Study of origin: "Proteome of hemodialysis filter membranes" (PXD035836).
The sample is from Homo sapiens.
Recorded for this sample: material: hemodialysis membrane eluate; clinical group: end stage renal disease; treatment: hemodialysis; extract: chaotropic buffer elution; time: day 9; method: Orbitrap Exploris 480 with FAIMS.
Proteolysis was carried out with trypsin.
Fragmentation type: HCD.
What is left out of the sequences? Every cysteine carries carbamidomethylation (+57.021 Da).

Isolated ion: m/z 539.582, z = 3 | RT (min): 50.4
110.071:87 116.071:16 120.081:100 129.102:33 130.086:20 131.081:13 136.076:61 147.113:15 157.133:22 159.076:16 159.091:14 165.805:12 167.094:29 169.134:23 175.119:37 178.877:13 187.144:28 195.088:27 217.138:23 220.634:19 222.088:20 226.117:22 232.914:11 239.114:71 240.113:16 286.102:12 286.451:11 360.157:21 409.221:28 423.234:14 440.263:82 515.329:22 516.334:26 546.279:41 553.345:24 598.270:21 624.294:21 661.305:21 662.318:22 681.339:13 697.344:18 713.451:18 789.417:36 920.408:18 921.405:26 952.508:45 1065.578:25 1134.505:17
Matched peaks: 175.119 (y1) | 409.221 (y3) | 546.279 (y4) | 661.305 (y5) | 920.408 (y7) | 1134.505 (y9) | 624.294 (y10++) | 239.114 (b2) | 598.270 (b5) | 697.344 (b6) | 360.157 (internal MLD) | 110.071 (H immonium) | 120.081 (F immonium)
Potential peptides:
* THMLDVMQDHFSR [99%]
PTMs: none
Matched intensity: 38%
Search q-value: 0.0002
Taxon: Homo sapiens
Termini: one end was not made by the enzyme